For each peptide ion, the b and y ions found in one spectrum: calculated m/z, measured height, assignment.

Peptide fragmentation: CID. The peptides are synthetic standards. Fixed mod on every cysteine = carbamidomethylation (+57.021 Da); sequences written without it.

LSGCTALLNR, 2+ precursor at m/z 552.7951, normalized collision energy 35
- 175.119 7 <y1>
- 201.123 25 <b2>
- 258.145 3 <b3>
- 289.162 56 <y2>
- 402.246 100 <y3>
- 418.175 24 <b4>
- 424.226 10 <y7++>
- 452.737 19 <y8++>
- 496.253 28 <y9++>
- 515.330 95 <y4>
- 519.223 10 <b5>
- 586.367 75 <y5>
- 590.260 19 <b6>
- 687.415 94 <y6>
- 703.344 24 <b7>
- 816.428 17 <b8>
- 847.445 17 <y7>
- 904.467 99 <y8>
- 930.471 5 <b9>
- 991.499 24 <y9>

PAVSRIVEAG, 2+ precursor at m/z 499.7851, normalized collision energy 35
- 147.076 1 <y2>
- 169.097 12 <b2>
- 256.153 3 <b5++>
- 268.166 5 <b3>
- 276.119 5 <y3>
- 312.695 6 <b6++>
- 355.198 3 <b4>
- 362.229 9 <b7++>
- 375.187 2 <y4>
- 415.740 5 <y8++>
- 426.751 47 <b8++>
- 451.259 5 <y9++>
- 462.269 100 <b9++>
- 488.271 10 <y5>
- 511.299 4 <b5>
- 624.383 14 <b6>
- 644.373 8 <y6>
- 723.451 32 <b7>
- 731.405 15 <y7>
- 830.473 26 <y8>
- 852.494 18 <b8>
- 901.510 7 <y9>

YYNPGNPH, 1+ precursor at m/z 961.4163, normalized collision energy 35
- 327.134 3 <b2>
- 367.172 3 <y3>
- 424.194 4 <y4>
- 441.177 8 <b3>
- 521.247 100 <y5>
- 538.230 2 <b4>
- 595.251 5 <b5>
- 635.290 31 <y6>
- 709.294 58 <b6>
- 798.353 1 <y7>
- 806.347 7 <b7>

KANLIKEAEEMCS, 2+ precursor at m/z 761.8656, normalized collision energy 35
- 266.081 28 <y2>
- 314.182 3 <b3>
- 397.121 16 <y3>
- 399.248 7 <b7++>
- 427.266 13 <b4>
- 492.194 2 <y8++>
- 499.287 3 <b9++>
- 526.164 8 <y4>
- 540.350 70 <b5>
- 563.809 6 <b10++>
- 605.278 4 <y10++>
- 629.329 28 <b11++>
- 655.206 10 <y5>
- 662.300 8 <y11++>
- 668.445 27 <b6>
- 697.818 2 <y12++>
- 709.344 100 <b12++>
- 726.243 12 <y6>
- 797.488 15 <b7>
- 855.286 12 <y7>
- 868.525 30 <b8>
- 983.381 64 <y8>
- 997.568 43 <b9>
- 1096.465 26 <y9>
- 1126.610 56 <b10>
- 1209.549 8 <y10>
- 1257.651 77 <b11>
- 1323.592 13 <y11>
- 1394.629 16 <y12>

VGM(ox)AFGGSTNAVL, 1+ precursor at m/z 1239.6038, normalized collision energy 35
- 522.238 1 <b5>
- 579.260 2 <b6>
- 636.281 3 <b7>
- 718.373 9 <y8>
- 723.313 5 <b8>
- 824.361 2 <b9>
- 865.441 10 <y9>
- 936.479 5 <y10>
- 938.404 15 <b10>
- 1009.441 49 <b11>
- 1083.514 5 <y11>
- 1108.509 100 <b12>
- 1140.535 3 <y12>

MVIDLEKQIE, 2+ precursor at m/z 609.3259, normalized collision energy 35
- 231.116 20 <b2>
- 261.145 21 <y2>
- 344.200 10 <b3>
- 389.203 5 <y3>
- 415.228 3 <b7++>
- 459.227 21 <b4>
- 479.257 48 <b8++>
- 494.271 18 <y8++>
- 517.298 20 <y4>
- 535.799 51 <b9++>
- 543.806 3 <y9++>
- 572.311 28 <b5>
- 646.341 25 <y5>
- 701.354 26 <b6>
- 759.425 13 <y6>
- 829.449 13 <b7>
- 874.452 30 <y7>
- 957.507 100 <b8>
- 987.536 41 <y8>
- 1070.591 74 <b9>
- 1086.604 3 <y9>

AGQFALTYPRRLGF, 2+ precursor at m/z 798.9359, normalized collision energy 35
- 257.124 12 <b3>
- 404.193 6 <b4>
- 475.230 24 <b5>
- 492.293 29 <y4>
- 505.283 12 <y8++>
- 553.293 6 <b10++>
- 561.825 12 <y9++>
- 588.314 18 <b6>
- 597.343 18 <y10++>
- 631.344 59 <b11++>
- 670.877 24 <y11++>
- 687.886 12 <b12++>
- 689.362 12 <b7>
- 716.396 76 <b13++>
- 734.907 24 <y12++>
- 745.447 47 <y6>
- 763.417 24 <y13++>
- 908.510 24 <y7>
- 949.478 12 <b9>
- 1009.558 24 <y8>
- 1105.579 100 <b10>
- 1122.642 18 <y9>
- 1193.679 6 <y10>

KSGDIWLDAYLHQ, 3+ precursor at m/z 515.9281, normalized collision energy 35
- 147.076 3 <y1>
- 199.113 1 <y3++>
- 251.137 5 <b5++>
- 280.645 11 <y4++>
- 284.135 23 <y2>
- 316.164 10 <y5++>
- 344.177 28 <b6++>
- 373.677 42 <y6++>
- 388.183 4 <b4>
- 397.219 73 <y3>
- 400.719 59 <b7++>
- 430.219 38 <y7++>
- 458.232 50 <b8++>
- 493.751 83 <b9++>
- 501.267 34 <b5>
- 523.259 5 <y8++>
- 560.283 89 <y4>
- 575.282 32 <b10++>
- 579.801 1 <y9++>
- 631.320 58 <y5>
- 637.314 2 <y10++>
- 665.825 1 <y11++>
- 687.346 71 <b6>
- 700.354 74 <b12++>
- 709.341 6 <y12++>
- 746.347 100 <y6>
- 800.430 29 <b7>
- 859.431 13 <y7>
- 915.457 9 <b8>
- 986.494 8 <b9>
- 1149.557 1 <b10>

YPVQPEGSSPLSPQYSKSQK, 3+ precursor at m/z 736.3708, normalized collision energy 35
- 261.123 3 <b2>
- 360.192 3 <b3>
- 362.203 4 <y3>
- 483.256 29 <y8++>
- 488.250 12 <b4>
- 490.298 2 <y4>
- 526.772 12 <y9++>
- 577.330 5 <y5>
- 631.841 9 <y11++>
- 675.357 3 <y12++>
- 714.346 2 <b6>
- 718.873 3 <y13++>
- 740.394 3 <y6>
- 747.383 4 <y14++>
- 858.399 2 <b8>
- 860.431 100 <y16++>
- 868.452 2 <y7>
- 924.460 9 <y17++>
- 945.431 11 <b9>
- 965.505 29 <y8>
- 966.971 16 <b18++>
- 973.995 19 <y18++>
- 1022.521 4 <y19++>
- 1031.000 4 <b19++>
- 1052.537 8 <y9>
- 1155.568 5 <b11>
- 1165.621 1 <y10>
- 1242.600 8 <b12>
- 1262.674 2 <y11>

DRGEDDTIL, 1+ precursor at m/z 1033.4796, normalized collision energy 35
- 458.199 14 <b4>
- 573.226 58 <b5>
- 688.253 87 <b6>
- 789.301 7 <b7>
- 902.385 22 <b8>
- 918.453 100 <y8>